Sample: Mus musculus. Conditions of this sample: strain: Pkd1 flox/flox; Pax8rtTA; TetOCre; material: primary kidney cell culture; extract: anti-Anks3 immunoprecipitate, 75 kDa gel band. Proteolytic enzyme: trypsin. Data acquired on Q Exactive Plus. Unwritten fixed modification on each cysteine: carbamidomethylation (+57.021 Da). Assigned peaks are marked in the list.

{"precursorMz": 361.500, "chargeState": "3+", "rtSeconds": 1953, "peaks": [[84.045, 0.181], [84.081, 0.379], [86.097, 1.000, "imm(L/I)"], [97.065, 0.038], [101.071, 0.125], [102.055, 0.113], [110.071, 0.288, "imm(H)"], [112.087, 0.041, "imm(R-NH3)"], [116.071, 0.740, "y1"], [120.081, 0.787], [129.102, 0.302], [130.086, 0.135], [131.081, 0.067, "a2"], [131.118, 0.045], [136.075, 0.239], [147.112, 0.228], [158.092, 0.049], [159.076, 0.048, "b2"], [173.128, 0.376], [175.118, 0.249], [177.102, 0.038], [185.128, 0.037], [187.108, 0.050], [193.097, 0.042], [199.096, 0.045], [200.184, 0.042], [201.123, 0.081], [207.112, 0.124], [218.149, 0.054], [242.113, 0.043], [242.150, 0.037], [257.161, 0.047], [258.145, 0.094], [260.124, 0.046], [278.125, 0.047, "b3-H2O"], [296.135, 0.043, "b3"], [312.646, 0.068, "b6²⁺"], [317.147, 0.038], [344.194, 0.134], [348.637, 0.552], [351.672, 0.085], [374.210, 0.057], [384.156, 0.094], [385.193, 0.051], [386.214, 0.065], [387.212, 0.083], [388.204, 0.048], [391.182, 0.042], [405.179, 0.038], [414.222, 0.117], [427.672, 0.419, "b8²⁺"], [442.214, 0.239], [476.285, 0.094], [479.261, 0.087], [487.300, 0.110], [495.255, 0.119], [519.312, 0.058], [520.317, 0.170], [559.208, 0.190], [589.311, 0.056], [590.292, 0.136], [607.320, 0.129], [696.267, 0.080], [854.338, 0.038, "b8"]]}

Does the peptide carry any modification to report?
No.

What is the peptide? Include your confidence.
SAHGDRDDLP, probability 0.99